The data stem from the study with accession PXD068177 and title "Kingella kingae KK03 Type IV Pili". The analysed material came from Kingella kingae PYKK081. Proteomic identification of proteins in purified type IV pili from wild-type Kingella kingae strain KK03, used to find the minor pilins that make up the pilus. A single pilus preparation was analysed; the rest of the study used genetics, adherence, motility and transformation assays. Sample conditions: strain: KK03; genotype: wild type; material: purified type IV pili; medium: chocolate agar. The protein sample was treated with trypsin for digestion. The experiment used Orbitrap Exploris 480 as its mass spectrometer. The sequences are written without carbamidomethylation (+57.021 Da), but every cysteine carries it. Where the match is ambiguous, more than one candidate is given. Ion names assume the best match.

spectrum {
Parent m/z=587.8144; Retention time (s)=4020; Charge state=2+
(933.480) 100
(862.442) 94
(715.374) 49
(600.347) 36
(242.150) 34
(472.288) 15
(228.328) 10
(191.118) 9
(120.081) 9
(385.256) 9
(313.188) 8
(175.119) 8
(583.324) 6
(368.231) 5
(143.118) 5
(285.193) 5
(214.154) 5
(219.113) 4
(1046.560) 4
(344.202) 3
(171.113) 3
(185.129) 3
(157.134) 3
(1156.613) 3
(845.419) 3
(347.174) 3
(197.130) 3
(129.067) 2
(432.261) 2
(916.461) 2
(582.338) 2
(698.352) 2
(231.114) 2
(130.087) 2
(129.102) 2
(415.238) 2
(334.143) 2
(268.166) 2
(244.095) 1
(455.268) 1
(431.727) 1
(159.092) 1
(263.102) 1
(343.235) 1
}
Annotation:
F immonium 120.081
b2 129.067
internal GI-CO 143.118
internal IA-CO 157.134
internal GI 171.113
y1 175.119
internal IA 185.129
internal AF-CO 191.118
a3 214.154
internal AF 219.113
b3 242.150
internal DQ 244.095
internal FD 263.102
a4 285.193
b4 313.188
y3-NH3 368.231
y3 385.256
y7 2+ 431.727
y4 472.288
y5-H2O 582.338
y5-NH3 583.324
y5 600.347
y6-NH3 698.352
y6 715.374
y7-NH3 845.419
y7 862.442
y8-NH3 916.461
y8 933.480
y9 1046.560
Top candidate: AGIAFDQSPIR (99%)
Formula: C52H83N15O16; Calculated mass: 1173.6142 Da; Precursor error: +0.0 ppm; Bonds covered: 8 of 10; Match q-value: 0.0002; From protein: Outer membrane protein NMB0088 (NCTC10529_00074, A0AAX2J1U1); Organism: Kingella kingae; Precursor neutral mass: 1173.614 Da; Residues the ladder does not order: A1-G2, P9-I10